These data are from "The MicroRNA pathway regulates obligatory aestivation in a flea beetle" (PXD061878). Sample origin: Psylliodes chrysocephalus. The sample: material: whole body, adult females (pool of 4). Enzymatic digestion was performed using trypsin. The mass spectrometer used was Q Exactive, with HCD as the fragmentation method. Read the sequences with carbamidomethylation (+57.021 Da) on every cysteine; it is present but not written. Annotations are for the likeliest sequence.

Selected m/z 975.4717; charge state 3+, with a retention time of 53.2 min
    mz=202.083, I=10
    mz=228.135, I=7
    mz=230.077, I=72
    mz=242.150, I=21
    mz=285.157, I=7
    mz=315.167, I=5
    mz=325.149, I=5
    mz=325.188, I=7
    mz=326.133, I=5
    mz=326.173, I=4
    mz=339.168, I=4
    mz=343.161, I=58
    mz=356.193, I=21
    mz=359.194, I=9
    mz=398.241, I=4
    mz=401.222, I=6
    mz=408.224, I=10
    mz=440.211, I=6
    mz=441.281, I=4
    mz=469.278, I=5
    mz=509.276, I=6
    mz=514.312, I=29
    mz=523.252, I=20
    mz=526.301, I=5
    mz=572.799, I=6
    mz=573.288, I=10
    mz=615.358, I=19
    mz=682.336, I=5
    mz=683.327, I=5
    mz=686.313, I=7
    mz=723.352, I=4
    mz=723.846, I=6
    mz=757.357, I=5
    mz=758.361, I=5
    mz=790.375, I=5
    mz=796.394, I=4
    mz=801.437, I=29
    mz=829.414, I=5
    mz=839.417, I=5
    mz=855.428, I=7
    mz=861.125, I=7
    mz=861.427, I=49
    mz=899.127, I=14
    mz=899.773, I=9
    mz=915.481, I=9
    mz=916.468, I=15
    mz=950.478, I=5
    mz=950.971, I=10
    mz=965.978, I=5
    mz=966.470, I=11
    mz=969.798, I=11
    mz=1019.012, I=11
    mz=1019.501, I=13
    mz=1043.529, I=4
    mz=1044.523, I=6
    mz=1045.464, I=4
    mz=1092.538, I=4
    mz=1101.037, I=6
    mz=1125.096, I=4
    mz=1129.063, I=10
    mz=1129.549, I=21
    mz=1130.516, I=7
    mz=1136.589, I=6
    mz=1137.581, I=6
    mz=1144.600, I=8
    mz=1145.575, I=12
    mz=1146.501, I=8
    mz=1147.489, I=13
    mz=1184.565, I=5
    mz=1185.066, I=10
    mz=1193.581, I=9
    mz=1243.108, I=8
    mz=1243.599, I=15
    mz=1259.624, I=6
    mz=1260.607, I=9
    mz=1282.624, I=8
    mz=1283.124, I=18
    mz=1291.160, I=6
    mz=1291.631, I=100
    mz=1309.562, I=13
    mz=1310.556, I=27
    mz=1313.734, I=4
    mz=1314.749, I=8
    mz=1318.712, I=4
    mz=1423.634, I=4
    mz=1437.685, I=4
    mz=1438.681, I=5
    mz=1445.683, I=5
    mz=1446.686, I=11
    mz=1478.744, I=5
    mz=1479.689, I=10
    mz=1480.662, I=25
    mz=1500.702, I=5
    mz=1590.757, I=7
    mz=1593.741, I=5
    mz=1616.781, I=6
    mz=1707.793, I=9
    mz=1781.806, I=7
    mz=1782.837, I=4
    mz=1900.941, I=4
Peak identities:
514.312 y4
615.358 y5
801.437 y6
401.222 y6²⁺
916.468 y7
1044.523 y8
1145.575 y9
573.288 y9²⁺
1260.607 y10
1446.686 y11
723.846 y11²⁺
1616.781 y13
1900.941 y16
950.971 y16²⁺
1019.501 y17²⁺
1101.037 y18²⁺
1129.549 y19²⁺
1193.581 y20²⁺
1243.108 y21²⁺
1291.631 y22²⁺
861.427 y22³⁺
230.077 b2
343.161 b3
440.211 b4
683.327 b13²⁺
1478.744 b14
1184.565 y20-H2O²⁺
1185.066 y20-NH3²⁺
1282.624 y22-H2O²⁺
1283.124 y22-NH3²⁺
325.149 b3-H2O
326.133 b3-NH3
202.083 a2
315.167 a3
969.798 p-NH3³⁺
228.135 int(VQ)
285.157 int(VQG)
325.188 int(PVQ)
326.173 int(DLP)
398.241 int(VQGL)
682.336 int(PVQGYH)
1243.599 y21²⁺ 13C
Hits:
1. NDLPVQGYHGVQGLWDTQN(deam)WTPNKR (confidence 90%)
2. NDLPVQGYHGVQGLWDTQ(deam)NWTPNKR (confidence 10%)
These differ only in where the modification sits.
Modified residues: deamidation on N19 | Chemical formula: C130H190N38O40 | Calculated monoisotopic mass: 2923.4002 Da | Mass error: -2.4 ppm | Matched intensity: 59% | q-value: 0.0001 | Species: Psylliodes chrysocephalus